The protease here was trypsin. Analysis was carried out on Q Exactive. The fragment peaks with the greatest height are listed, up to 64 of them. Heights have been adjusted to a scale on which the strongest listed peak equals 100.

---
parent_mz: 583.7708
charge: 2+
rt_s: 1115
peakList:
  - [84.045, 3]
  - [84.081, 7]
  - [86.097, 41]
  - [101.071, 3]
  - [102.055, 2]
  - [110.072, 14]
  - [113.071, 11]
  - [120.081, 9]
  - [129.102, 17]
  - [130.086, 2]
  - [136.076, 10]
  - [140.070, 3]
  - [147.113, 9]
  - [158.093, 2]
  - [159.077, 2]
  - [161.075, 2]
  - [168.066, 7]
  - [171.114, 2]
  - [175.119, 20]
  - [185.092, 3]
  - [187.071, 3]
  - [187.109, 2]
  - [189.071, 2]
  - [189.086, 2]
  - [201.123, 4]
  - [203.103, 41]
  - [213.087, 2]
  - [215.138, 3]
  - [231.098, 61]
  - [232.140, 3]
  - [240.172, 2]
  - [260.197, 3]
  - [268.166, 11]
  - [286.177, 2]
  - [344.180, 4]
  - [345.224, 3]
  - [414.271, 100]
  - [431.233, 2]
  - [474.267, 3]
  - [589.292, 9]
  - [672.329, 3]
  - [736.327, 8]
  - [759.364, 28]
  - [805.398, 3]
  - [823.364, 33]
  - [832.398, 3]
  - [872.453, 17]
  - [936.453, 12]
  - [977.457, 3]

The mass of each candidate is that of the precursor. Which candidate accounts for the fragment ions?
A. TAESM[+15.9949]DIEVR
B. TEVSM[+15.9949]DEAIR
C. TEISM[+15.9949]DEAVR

C, i.e. TEISM[+15.9949]DEAVR.

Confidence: near certain
Ions assigned:
231.098,b2
86.097,L/I immonium
203.103,a2
823.364,y7
759.364,y7-CH4SO
175.119,y1
872.453,y8-CH4SO
936.453,y8
589.292,y5
736.327,y6
344.180,b3
201.123,internal-IS
474.267,y4
345.224,y3
84.045,E-H2O immonium
672.329,y6-CH4SO
158.093,y1-NH3
102.055,E immonium
171.114,internal-AV
213.087,b2-H2O